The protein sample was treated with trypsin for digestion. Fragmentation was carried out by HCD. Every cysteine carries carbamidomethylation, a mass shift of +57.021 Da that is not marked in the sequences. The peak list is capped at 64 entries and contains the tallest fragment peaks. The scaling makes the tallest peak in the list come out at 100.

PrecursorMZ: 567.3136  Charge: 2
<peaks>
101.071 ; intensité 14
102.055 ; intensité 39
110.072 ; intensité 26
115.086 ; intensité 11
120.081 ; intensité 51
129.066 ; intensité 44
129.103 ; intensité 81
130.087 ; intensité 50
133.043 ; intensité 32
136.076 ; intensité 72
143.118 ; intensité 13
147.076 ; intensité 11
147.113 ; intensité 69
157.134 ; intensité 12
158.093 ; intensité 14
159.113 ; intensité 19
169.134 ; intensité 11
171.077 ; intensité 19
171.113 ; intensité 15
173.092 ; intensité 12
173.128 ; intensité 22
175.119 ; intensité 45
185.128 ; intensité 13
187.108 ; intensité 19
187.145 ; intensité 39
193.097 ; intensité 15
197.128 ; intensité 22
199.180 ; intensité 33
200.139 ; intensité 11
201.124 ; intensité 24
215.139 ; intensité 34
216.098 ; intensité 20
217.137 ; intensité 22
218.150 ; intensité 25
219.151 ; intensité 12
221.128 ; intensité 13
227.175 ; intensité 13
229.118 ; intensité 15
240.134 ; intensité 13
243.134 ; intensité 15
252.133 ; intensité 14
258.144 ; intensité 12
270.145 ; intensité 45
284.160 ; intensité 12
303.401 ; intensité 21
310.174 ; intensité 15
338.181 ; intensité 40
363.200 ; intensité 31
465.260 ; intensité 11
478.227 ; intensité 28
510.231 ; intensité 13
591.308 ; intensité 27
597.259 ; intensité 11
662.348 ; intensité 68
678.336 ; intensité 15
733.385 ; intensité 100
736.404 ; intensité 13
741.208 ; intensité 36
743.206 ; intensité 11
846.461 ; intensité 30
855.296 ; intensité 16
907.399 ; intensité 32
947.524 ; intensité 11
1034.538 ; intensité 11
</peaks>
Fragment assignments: [(733.39, "y7+"), (662.35, "y6+"), (175.12, "y1+"), (270.15, "b3-H2O+"), (363.20, "y3+"), (846.46, "y8+"), (478.23, "y4+"), (591.31, "y5+"), (159.11, "a2+"), (187.11, "b2+"), (158.09, "y1-NH3+"), (465.26, "y9-H2O++"), (947.52, "y9+")]
Call: VSTLAALDSTR (confident)
Modifications: none | Elemental formula: C47H84N14O18 | Theoretical neutral mass: 1132.6088 Da | Mass error: +3.4 ppm | Share of listed intensity explained: 27% | Backbone bonds with an ion: 8 of 10 | Precursor neutral mass: 1132.613 Da